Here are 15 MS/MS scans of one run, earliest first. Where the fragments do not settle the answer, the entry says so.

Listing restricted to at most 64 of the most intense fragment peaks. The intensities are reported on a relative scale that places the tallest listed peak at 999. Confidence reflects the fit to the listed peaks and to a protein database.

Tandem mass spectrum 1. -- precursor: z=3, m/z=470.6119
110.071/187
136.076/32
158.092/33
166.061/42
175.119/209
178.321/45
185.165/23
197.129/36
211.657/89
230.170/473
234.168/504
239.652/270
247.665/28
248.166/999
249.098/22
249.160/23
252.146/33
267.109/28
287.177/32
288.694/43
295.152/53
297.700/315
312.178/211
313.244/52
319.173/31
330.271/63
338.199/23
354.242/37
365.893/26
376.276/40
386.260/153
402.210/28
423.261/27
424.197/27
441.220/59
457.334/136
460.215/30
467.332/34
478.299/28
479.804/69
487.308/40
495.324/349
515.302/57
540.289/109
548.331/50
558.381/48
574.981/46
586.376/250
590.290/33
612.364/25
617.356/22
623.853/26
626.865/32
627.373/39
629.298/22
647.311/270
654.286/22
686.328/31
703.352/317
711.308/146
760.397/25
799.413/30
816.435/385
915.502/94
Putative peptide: (+229.16)-KHVLYVEHR [leaning]; or K(+229.16)HVLYVEHR [doubtful]
Localization is not certain.
Protein: Ribosome quality control complex subunit TCF25 (TCF25, Q9BQ70)
Protein positions: 175-183
Observed mass: 1408.814 Da
Assignments under the best match: 110.07 (H immonium), 136.08 (Y immonium), 158.09 (y1-NH3), 175.12 (y1), 230.17 (tag ion), 239.65 (b2-NH3 2+), 248.17 (b2 2+), 249.10 (EH-H2O internal), 267.11 (EH internal), 288.69 (b3-H2O 2+), 295.15 (y2-NH3), 297.70 (b3 2+), 312.18 (y2), 330.27 (a1), 354.24 (b4 2+), 424.20 (y3-NH3), 441.22 (y3), 467.33 (a2), 478.30 (b2-NH3), 495.32 (b2), 540.29 (y4), 686.33 (y5-NH3), 703.35 (y5), 799.41 (y6-NH3), 816.44 (y6), 915.50 (y7)

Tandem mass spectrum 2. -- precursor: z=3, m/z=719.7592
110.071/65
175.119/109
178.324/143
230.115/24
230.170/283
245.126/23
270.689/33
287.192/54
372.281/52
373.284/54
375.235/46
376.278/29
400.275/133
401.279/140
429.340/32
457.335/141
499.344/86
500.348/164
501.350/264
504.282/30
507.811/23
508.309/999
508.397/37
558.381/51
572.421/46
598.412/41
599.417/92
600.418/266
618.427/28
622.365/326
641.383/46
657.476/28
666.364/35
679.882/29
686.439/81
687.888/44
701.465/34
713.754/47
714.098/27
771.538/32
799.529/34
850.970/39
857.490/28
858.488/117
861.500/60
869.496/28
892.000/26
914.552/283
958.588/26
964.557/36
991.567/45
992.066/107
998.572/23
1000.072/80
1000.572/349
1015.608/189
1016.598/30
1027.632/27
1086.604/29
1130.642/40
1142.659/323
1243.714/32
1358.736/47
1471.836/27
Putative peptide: K(+229.16)VTQLDLDGPK(+229.16)ELSR [fairly confident]
Mods: a TMT 6/10/11-plex tag on K1 and a TMT 6/10/11-plex tag on K11
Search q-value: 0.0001
Protein: 28 kDa heat- and acid-stable phosphoprotein (PDAP1, Q13442)
Protein positions: 95-109
Observed mass: 2156.256 Da
Assignments: 175.12 (y1), 230.12 (TQ internal), 230.17 (tag ion), 245.13 (y2-NH3), 270.69 (b3-H2O 2+), 375.24 (y3), 429.34 (a2), 457.34 (b2), 504.28 (y4), 508.31 (y7 2+), 558.38 (b3), 622.37 (y9 2+), 641.38 (GPK(+229.16)E internal), 679.88 (y10 2+), 686.44 (b4), 713.75 (prec-H2O 3+), 799.53 (b5), 850.97 (y13 2+), 892.00 (y14-NH3 2+), 914.55 (b6), 958.59 (y6), 992.07 (b14 2+), 998.57 (y7-NH3), 1015.61 (y7), 1027.63 (b7), 1130.64 (y8), 1142.66 (b8), 1243.71 (y9), 1358.74 (y10), 1471.84 (y11)

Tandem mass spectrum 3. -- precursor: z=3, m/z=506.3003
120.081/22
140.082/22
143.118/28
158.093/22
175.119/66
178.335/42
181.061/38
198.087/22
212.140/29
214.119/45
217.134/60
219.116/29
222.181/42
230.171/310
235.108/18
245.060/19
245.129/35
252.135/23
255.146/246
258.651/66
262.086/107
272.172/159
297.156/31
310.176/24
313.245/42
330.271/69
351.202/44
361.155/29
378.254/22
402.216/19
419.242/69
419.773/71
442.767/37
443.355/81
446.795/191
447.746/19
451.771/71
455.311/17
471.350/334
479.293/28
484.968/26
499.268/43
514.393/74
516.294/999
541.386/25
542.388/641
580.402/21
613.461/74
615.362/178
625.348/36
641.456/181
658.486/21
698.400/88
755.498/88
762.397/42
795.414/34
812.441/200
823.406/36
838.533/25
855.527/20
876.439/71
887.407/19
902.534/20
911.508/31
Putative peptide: K(+229.16)LAVNM(+15.99)VPFPR [fairly confident]
Mods: a TMT 6/10/11-plex tag on K1 and oxidation on M6
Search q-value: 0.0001
Observed mass: 1515.879 Da
Assignments: 120.08 (F immonium), 158.09 (y1-NH3), 175.12 (y1), 214.12 (VN internal), 217.13 (PF-CO internal), 230.17 (tag ion), 245.13 (PF internal), 255.15 (y2-NH3), 258.65 (y4 2+), 262.09 (NM(+15.99) internal), 272.17 (y2), 330.27 (a1), 361.16 (VNM(+15.99) internal), 378.25 (b5 2+), 402.22 (y3-NH3), 419.24 (y3), 442.77 (b6-H2O 2+), 443.36 (a2), 451.77 (b6 2+), 471.35 (b2), 484.97 (prec-CH4SO 3+), 499.27 (y4-NH3), 514.39 (a3), 516.29 (y4), 542.39 (b3), 613.46 (a4), 615.36 (y5), 641.46 (b4), 698.40 (y6-CH4SO), 755.50 (b5), 762.40 (y6), 812.44 (y7-CH4SO), 838.53 (b6-CH4SO), 876.44 (y7), 902.53 (b6), 911.51 (y8-CH4SO)

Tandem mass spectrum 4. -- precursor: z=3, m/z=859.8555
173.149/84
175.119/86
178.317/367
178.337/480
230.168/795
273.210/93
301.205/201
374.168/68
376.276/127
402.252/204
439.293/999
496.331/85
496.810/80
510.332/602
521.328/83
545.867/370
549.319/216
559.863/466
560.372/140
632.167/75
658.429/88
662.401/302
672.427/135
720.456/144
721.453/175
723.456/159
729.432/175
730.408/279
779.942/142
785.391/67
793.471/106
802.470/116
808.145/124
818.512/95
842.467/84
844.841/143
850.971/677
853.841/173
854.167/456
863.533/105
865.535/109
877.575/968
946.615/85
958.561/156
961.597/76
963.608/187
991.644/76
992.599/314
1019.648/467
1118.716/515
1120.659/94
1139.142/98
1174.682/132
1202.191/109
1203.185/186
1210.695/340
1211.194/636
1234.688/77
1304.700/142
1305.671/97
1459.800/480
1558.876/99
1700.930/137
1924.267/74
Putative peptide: (+229.16)-ATFIK(+229.16)VPQNQN(+0.98)GK(+229.16)SK(+229.16) [confident]
Mods: a TMT 6/10/11-plex tag on the N-terminus, a TMT 6/10/11-plex tag on K5, deamidation on N11, a TMT 6/10/11-plex tag on K13 and a TMT 6/10/11-plex tag on K15
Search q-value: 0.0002
Protein: Nucleolin (NCL, P19338)
Protein positions: 509-523
Observed mass: 2576.545 Da
Assignments: 230.17 (tag ion), 273.21 (a1), 301.21 (b1), 376.28 (y1), 402.25 (b2), 439.29 (y4 2+), 496.81 (y5 2+), 510.33 (b5 2+), 521.33 (a3), 549.32 (b3), 559.86 (b6 2+), 662.40 (b4), 672.43 (b8 2+), 729.43 (b9 2+), 730.41 (y9 2+), 779.94 (y10 2+), 793.47 (b10 2+), 842.47 (b11-NH3 2+), 850.97 (b11 2+), 853.84 (prec-H2O 3+), 854.17 (prec-NH3 3+), 877.58 (y4), 958.56 (y11 2+), 992.60 (y5), 1019.65 (b5), 1118.72 (b6), 1120.66 (y6), 1234.69 (y7), 1459.80 (y9), 1558.88 (y10), 1700.93 (b11)

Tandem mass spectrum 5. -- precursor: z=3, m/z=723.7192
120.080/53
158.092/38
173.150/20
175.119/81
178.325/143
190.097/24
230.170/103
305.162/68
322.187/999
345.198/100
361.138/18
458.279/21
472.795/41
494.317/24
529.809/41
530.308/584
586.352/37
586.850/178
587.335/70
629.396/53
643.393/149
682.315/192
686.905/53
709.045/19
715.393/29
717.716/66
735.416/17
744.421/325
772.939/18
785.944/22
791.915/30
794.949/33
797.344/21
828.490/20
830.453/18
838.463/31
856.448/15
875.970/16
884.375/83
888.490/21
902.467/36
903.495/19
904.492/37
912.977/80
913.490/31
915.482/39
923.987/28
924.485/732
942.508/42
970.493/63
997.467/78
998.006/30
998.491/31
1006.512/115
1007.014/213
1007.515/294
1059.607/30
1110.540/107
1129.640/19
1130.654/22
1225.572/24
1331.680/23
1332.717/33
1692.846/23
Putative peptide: (+229.16)-DLEK(+229.16)DIISDTSGDFR [confident]
Mods: a TMT 6/10/11-plex tag on the N-terminus and a TMT 6/10/11-plex tag on K4
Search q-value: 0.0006
Observed mass: 2168.136 Da
Specificity: one end was not made by the enzyme
Assignments: 120.08 (F immonium), 158.09 (y1-NH3), 175.12 (y1), 230.17 (tag ion), 305.16 (y2-NH3), 322.19 (y2), 345.20 (b1), 361.14 (DTSG internal), 458.28 (b2), 472.80 (b4 2+), 530.31 (b5 2+), 586.85 (b6 2+), 643.39 (b7 2+), 682.32 (y6), 686.91 (b8 2+), 717.72 (prec-H2O 3+), 735.42 (b9-H2O 2+), 744.42 (b9 2+), 785.94 (b10-H2O 2+), 791.92 (y12 2+), 794.95 (b10 2+), 797.34 (y7), 838.46 (b11 2+), 856.45 (y13 2+), 884.38 (y8), 912.98 (y14 2+), 915.48 (b13-H2O 2+), 924.49 (b13 2+), 997.47 (y9), 1059.61 (b5), 1110.54 (y10), 1225.57 (y11)

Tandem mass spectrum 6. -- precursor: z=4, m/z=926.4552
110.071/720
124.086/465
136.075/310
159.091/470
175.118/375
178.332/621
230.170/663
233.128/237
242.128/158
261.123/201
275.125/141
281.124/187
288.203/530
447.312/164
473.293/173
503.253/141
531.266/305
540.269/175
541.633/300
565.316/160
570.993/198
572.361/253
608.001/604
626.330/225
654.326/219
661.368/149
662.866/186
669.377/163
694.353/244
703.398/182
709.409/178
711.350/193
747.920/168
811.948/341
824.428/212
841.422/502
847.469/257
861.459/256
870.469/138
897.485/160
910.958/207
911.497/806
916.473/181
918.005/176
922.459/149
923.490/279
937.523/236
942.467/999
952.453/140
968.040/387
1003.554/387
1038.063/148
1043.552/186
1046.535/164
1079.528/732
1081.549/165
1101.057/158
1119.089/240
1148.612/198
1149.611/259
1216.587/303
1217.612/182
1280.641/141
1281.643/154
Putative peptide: YPIEHGIITNWDDM(+15.99)EK(+229.16)IWHHTFYNELR [fairly confident]
Mods: oxidation on M14 and a TMT 6/10/11-plex tag on K16
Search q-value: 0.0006
Observed mass: 3701.792 Da
Assignments: 110.07 (H immonium), 136.08 (Y immonium), 159.09 (W immonium), 175.12 (y1), 230.17 (tag ion), 233.13 (a2), 261.12 (b2), 288.20 (y2), 503.25 (b4), 531.27 (y8-H2O 2+), 540.27 (y8 2+), 654.33 (b11-NH3 2+), 694.35 (y5), 711.35 (b12-H2O 2+), 841.42 (y6), 923.49 (b8), 942.47 (y7), 1079.53 (y8), 1216.59 (y9)

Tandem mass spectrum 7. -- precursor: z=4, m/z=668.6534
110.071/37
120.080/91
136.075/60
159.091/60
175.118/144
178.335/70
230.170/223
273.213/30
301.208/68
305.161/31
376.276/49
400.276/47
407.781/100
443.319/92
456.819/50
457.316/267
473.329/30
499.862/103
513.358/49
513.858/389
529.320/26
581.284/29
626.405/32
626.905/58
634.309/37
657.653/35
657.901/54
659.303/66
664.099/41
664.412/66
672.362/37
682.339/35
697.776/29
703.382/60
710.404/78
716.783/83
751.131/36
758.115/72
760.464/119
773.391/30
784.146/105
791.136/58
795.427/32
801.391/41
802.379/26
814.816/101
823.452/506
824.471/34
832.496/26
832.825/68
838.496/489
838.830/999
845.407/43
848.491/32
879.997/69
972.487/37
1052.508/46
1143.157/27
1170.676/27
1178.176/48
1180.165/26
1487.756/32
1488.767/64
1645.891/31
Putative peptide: (+229.16)-AVGK(+229.16)VIPELN(-17.03)GK(+229.16)LTGMAFR [leaning]
Observed mass: 2670.584 Da
Assignments: 120.08 (F immonium), 175.12 (y1), 230.17 (tag ion), 273.21 (a1), 301.21 (b1), 305.16 (y2-NH3), 400.28 (b2), 407.78 (b4 2+), 457.32 (b5 2+), 513.86 (b6 2+), 581.28 (y5), 626.41 (b12 3+), 626.91 (b8 2+), 664.10 (b13 3+), 682.34 (y6), 697.78 (b14 3+), 710.40 (y11 2+), 716.78 (b15 3+), 758.12 (y17 3+), 760.46 (b11 2+), 784.15 (b17 3+), 791.14 (y18 3+), 795.43 (y7), 823.45 (y13 2+), 880.00 (y14 2+), 1645.89 (y13)

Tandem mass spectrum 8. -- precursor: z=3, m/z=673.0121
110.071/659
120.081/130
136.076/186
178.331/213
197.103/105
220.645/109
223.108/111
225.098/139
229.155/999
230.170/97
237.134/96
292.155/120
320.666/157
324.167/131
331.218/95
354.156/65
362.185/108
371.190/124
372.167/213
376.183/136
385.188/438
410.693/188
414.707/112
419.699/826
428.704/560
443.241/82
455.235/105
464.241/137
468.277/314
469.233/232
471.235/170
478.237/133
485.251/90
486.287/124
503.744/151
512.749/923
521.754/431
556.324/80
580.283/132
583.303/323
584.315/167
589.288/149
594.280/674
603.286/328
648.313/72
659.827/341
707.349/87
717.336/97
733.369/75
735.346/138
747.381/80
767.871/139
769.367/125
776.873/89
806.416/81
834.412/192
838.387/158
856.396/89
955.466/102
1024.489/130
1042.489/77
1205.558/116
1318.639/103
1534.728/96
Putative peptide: (+229.16)-THN(+0.98)GESVSYLFSHVPL [confident]
Mods: a TMT 6/10/11-plex tag on the N-terminus and deamidation on N3
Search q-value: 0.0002
Observed mass: 2016.014 Da
Assignments: 110.07 (H immonium), 120.08 (F immonium), 136.08 (Y immonium), 197.10 (SH-CO internal), 225.10 (SH internal), 229.16 (y2), 230.17 (tag ion), 237.13 (HV internal), 292.16 (b3 2+), 320.67 (b4 2+), 324.17 (SHV internal), 331.22 (b1), 354.16 (FSH-H2O internal), 372.17 (FSH internal), 376.18 (b5-H2O 2+), 385.19 (b5 2+), 419.70 (b6-H2O 2+), 428.70 (b6 2+), 468.28 (b2), 469.23 (b7-H2O 2+), 471.24 (FSHV internal), 478.24 (b7 2+), 485.25 (LFSH internal), 512.75 (b8-H2O 2+), 521.75 (b8 2+), 583.30 (b3), 594.28 (b9-H2O 2+), 603.29 (b9 2+), 659.83 (b10 2+), 733.37 (b11 2+), 767.87 (b12-H2O 2+), 769.37 (b5), 776.87 (b12 2+), 838.39 (b6-H2O), 856.40 (b6), 955.47 (b7), 1024.49 (b8-H2O), 1205.56 (b9), 1318.64 (b10), 1534.73 (b12-H2O)

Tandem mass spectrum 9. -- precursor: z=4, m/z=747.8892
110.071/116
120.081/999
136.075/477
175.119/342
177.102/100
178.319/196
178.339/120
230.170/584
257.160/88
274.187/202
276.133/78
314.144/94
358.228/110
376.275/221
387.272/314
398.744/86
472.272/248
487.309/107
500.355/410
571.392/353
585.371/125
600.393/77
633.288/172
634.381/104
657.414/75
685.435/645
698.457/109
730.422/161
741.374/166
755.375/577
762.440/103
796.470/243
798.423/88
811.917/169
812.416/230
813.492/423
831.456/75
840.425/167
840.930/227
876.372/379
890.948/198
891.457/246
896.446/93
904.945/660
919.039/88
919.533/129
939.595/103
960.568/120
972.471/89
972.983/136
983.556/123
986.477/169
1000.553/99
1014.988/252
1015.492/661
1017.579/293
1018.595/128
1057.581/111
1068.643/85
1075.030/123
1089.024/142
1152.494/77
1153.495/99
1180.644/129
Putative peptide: (+229.16)-QN(+0.98)C(+57.02)DQFEK(+229.16)LGEYGFQNALIVR [tentative]; or (+229.16)-QNC(+57.02)DQ(+0.98)FEK(+229.16)LGEYGFQNALIVR [tentative]
Localization is not certain.
Protein: Albumin (ALB, P02769)
Protein positions: 413-433
Observed mass: 2987.528 Da
Assignments under the best match: 120.08 (F immonium), 136.08 (Y immonium), 175.12 (y1), 230.17 (tag ion), 257.16 (y2-NH3), 274.19 (y2), 276.13 (QF internal), 314.14 (QNA internal), 358.23 (b1), 387.27 (y3), 472.27 (y8-NH3 2+), 487.31 (EK(+229.16) internal), 500.36 (y4), 571.39 (y5), 600.39 (EK(+229.16)L internal), 633.29 (b3), 657.41 (EK(+229.16)LG internal), 685.44 (y6), 755.38 (b8 2+), 796.47 (y7-NH3), 811.92 (b9 2+), 812.42 (b9 2+ isotope), 813.49 (y7), 840.43 (b10 2+), 840.93 (b10 2+ isotope), 876.37 (b5), 896.45 (b11-NH3 2+), 904.95 (b11 2+), 919.04 (y14 2+), 919.53 (y14 2+ isotope), 960.57 (y8), 983.56 (y15 2+), 986.48 (b12 2+), 1000.55 (y9-NH3), 1014.99 (b13 2+), 1017.58 (y9), 1152.49 (b7), 1153.50 (b7 isotope), 1180.64 (y10)

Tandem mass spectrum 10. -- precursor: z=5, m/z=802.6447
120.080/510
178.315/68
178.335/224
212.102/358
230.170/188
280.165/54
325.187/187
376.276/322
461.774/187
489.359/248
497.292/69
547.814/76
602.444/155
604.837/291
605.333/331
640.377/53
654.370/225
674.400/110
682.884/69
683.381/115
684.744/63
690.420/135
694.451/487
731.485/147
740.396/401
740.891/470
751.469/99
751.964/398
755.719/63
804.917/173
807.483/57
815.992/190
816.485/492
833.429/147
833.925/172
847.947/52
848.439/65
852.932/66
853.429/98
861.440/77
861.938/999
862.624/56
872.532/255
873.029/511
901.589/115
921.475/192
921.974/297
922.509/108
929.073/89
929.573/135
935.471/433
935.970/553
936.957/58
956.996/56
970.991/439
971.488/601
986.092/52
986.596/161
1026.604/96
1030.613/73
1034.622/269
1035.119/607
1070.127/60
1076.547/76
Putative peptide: (+229.16)-YGK(+229.16)DATNVGDEGGFAPNILEN(+0.98)K(+229.16)EGLELLK(+229.16) [fairly confident]; or (+229.16)-YGK(+229.16)DATNVGDEGGFAPN(+0.98)ILENK(+229.16)EGLELLK(+229.16) [doubtful]
Localization is not certain.
Mods: a TMT 6/10/11-plex tag on the N-terminus, a TMT 6/10/11-plex tag on K3, deamidation on N21, a TMT 6/10/11-plex tag on K22 and a TMT 6/10/11-plex tag on K29
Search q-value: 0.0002
Protein: Alpha-enolase (ENO1, P06733)
Protein positions: 200-228
Observed mass: 4008.187 Da
Assignments under the best match: 120.08 (F immonium), 212.10 (PN internal), 230.17 (tag ion), 325.19 (PNI internal), 376.28 (y1), 461.77 (b4 2+), 489.36 (y2), 497.29 (b5 2+), 547.81 (b6 2+), 602.44 (y3), 604.84 (b7 2+), 605.33 (b7 2+ isotope), 654.37 (b8 2+), 682.88 (b9 2+), 690.42 (y14 3+), 694.45 (y8 2+), 731.49 (y4), 740.40 (b10 2+), 740.89 (b10 2+ isotope), 751.96 (y9 2+), 804.92 (b11 2+), 807.48 (y10-H2O 2+), 816.49 (y10 2+), 833.43 (b12 2+), 833.93 (b12 2+ isotope), 852.93 (b13-H2O 2+), 853.43 (b13-NH3 2+), 861.94 (b13 2+), 873.03 (y11 2+), 901.59 (y6), 929.57 (y12 2+), 935.47 (b14 2+), 935.97 (b14 2+ isotope), 970.99 (b15 2+), 971.49 (b15 2+ isotope), 986.60 (y13 2+), 1026.60 (y14-NH3 2+), 1035.12 (y14 2+), 1076.55 (b17 2+)

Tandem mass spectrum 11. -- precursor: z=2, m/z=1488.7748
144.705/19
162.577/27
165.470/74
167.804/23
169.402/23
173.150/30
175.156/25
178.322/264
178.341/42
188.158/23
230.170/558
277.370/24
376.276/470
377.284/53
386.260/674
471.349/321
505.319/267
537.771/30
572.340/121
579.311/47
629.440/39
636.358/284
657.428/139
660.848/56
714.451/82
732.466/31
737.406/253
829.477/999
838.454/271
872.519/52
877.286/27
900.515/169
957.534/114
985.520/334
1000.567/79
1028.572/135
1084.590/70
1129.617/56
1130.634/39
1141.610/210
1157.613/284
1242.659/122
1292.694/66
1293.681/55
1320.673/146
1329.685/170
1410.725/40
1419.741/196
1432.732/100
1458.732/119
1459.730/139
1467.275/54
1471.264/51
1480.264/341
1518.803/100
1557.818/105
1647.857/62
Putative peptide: IK(+229.16)WGDAGAEYVVESTGVFTTMEK(+229.16) [confident]
Mods: a TMT 6/10/11-plex tag on K2 and a TMT 6/10/11-plex tag on K23
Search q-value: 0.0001
Protein: Glyceraldehyde-3-phosphate dehydrogenase (GAPDH, P04406)
Protein positions: 85-107
Observed mass: 2975.535 Da
Assignments: 230.17 (tag ion), 376.28 (y1), 471.35 (b2), 505.32 (y2), 636.36 (y3), 657.43 (b3), 714.45 (b4), 737.41 (y4), 829.48 (b5), 838.45 (y5), 872.52 (a6), 900.52 (b6), 957.53 (b7), 985.52 (y6), 1028.57 (b8), 1084.59 (y7), 1129.62 (a9), 1141.61 (y8), 1157.61 (b9), 1242.66 (y9), 1320.67 (b10), 1329.69 (y10), 1419.74 (b11), 1458.73 (y11), 1459.73 (y11 isotope), 1480.26 (prec-NH3 2+), 1518.80 (b12), 1647.86 (b13)

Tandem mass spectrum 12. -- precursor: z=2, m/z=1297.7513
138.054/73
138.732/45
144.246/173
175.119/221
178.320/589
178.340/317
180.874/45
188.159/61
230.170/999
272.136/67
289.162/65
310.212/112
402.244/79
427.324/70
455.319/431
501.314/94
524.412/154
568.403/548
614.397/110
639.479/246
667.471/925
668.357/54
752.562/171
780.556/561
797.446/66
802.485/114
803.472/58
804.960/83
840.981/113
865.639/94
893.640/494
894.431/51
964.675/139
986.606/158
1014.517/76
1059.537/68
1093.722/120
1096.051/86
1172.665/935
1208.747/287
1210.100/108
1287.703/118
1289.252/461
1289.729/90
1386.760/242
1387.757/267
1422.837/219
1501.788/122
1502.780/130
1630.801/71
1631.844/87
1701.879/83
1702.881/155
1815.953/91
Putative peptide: K(+229.16)PLVIIAEDVDGEALSTLVLNR [confident]
Mods: a TMT 6/10/11-plex tag on K1
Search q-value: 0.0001
Protein: 60 kDa heat shock protein, mitochondrial (HSPD1, P10809)
Protein positions: 269-290
Observed mass: 2593.488 Da
Assignments: 175.12 (y1), 230.17 (tag ion), 272.14 (y2-NH3), 289.16 (y2), 310.21 (PLV internal), 402.24 (y3), 427.32 (a2), 455.32 (b2), 501.31 (y4), 568.40 (b3), 614.40 (y5), 639.48 (a4), 667.47 (b4), 752.56 (a5), 780.56 (b5), 802.49 (y7), 804.96 (b13 2+), 865.64 (a6), 893.64 (b6), 964.68 (b7), 986.61 (y9), 1093.72 (b8), 1172.67 (y11), 1208.75 (b9), 1287.70 (y12), 1289.25 (prec-NH3 2+), 1386.76 (y13), 1387.76 (y13 isotope), 1422.84 (b11), 1501.79 (y14), 1502.78 (y14 isotope), 1701.88 (y16), 1702.88 (y16 isotope)

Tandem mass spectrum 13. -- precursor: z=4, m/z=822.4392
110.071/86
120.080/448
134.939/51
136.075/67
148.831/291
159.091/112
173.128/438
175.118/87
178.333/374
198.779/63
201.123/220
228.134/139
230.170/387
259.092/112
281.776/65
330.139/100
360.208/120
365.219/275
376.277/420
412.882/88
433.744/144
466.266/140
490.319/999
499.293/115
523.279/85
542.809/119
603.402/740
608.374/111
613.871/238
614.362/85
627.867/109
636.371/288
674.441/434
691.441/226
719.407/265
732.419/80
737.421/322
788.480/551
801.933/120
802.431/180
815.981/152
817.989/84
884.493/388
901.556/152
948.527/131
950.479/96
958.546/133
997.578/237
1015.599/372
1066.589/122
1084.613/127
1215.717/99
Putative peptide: TVPPAVTGITFLSGGQSEEEASINLNAINK(+229.16) [fairly confident]
Mods: a TMT 6/10/11-plex tag on K30
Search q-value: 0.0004
Protein: Fructose-bisphosphate aldolase A (ALDOA, P04075)
Protein positions: 260-289
Observed mass: 3285.728 Da
Assignments: 120.08 (F immonium), 173.13 (a2), 201.12 (b2), 228.13 (IN internal), 230.17 (tag ion), 259.09 (EE internal), 330.14 (SGGQ internal), 365.22 (VPPA internal), 376.28 (y1), 466.27 (b5), 490.32 (y2), 603.40 (y3), 608.37 (y9 2+), 674.44 (y4), 788.48 (y5), 901.56 (y6), 1015.60 (y7), 1066.59 (b11-H2O), 1084.61 (b11), 1215.72 (y9)

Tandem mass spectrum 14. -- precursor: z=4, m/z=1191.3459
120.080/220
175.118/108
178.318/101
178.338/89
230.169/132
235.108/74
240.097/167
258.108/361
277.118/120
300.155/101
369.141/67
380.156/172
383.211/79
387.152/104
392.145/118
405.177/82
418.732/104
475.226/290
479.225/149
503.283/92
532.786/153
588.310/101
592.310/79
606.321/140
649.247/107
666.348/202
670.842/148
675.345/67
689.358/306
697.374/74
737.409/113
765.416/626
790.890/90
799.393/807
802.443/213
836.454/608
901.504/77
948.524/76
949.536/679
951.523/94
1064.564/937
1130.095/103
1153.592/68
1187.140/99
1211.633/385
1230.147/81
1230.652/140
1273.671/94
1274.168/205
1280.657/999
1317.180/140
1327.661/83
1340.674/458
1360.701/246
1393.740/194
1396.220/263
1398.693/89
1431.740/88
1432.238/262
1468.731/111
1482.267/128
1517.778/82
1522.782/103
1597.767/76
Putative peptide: (+229.16)-LC(+57.02)YVALDFEQEMATAASSSSLEK(+229.16)SYELPD(-18.01)GQVITIGNER [fairly confident]
Mods: a TMT 6/10/11-plex tag on the N-terminus, carbamidomethylation on C2, a TMT 6/10/11-plex tag on K23 and dehydration on D29
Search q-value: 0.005
Observed mass: 4761.354 Da
Assignments: 120.08 (F immonium), 175.12 (y1), 230.17 (tag ion), 240.10 (EQ-H2O internal), 258.11 (EQ internal), 277.12 (FE internal), 300.16 (ALD internal), 369.14 (EQE-H2O internal), 380.16 (PD(-18.01)GQ internal), 387.15 (EQE internal), 392.15 (DFE internal), 405.18 (FEQ internal), 475.23 (y4), 479.23 (PD(-18.01)GQV internal), 503.28 (b2), 588.31 (y5), 592.31 (y11 2+), 666.35 (b3), 689.36 (y6), 697.37 (y13 2+), 765.42 (b4), 802.44 (y7), 836.45 (b5), 901.50 (y8), 949.54 (b6), 1064.56 (b7), 1130.10 (y18 2+), 1211.63 (b8), 1230.15 (y20 2+), 1230.65 (y20 2+ isotope), 1273.67 (y21 2+), 1274.17 (y21 2+ isotope), 1280.66 (y12), 1317.18 (y22 2+), 1340.67 (b9), 1360.70 (y23 2+), 1393.74 (y13), 1396.22 (y24 2+), 1431.74 (y25 2+), 1432.24 (y25 2+ isotope), 1468.73 (b10), 1482.27 (y26 2+), 1517.78 (y27 2+), 1522.78 (y14), 1597.77 (b11)

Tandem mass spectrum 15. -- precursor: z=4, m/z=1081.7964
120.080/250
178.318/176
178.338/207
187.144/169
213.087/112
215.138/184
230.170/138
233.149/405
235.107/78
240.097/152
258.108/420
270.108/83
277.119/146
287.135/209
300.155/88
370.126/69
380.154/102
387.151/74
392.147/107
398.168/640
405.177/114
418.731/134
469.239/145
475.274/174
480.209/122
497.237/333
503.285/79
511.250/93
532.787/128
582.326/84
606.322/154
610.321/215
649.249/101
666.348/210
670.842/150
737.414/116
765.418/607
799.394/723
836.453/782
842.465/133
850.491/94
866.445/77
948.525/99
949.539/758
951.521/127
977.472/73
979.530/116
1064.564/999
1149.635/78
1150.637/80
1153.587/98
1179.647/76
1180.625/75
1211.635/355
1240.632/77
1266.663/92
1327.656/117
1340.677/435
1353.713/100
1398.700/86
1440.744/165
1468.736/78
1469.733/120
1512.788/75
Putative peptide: (+229.16)-LC(+57.02)YVALDFEQEMATAASSSSLEK(+229.16)SYELPDGQVITI [fairly confident]
Mods: a TMT 6/10/11-plex tag on the N-terminus, carbamidomethylation on C2 and a TMT 6/10/11-plex tag on K23
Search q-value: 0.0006
Observed mass: 4323.156 Da
Specificity: one end was not made by the enzyme
Assignments: 120.08 (F immonium), 213.09 (PD internal), 215.14 (y2-H2O), 230.17 (tag ion), 233.15 (y2), 240.10 (EQ-H2O internal), 258.11 (EQ internal), 270.11 (PDG internal), 277.12 (FE internal), 300.16 (ALD internal), 387.15 (EQE internal), 392.15 (DFE internal), 398.17 (PDGQ internal), 405.18 (FEQ internal), 497.24 (PDGQV internal), 503.29 (b2), 610.32 (PDGQVI internal), 666.35 (b3), 765.42 (b4), 836.45 (b5), 842.47 (y8), 949.54 (b6), 1064.56 (b7), 1211.64 (b8), 1340.68 (b9), 1440.74 (a10), 1468.74 (b10), 1469.73 (b10 isotope)

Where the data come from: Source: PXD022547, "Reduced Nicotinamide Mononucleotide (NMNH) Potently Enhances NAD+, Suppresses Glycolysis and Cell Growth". Species sampled: Homo sapiens. The sample: material: cultured cells. Cleavage enzyme: trypsin. MS instrument: Orbitrap Fusion Lumos | fragmentation: HCD.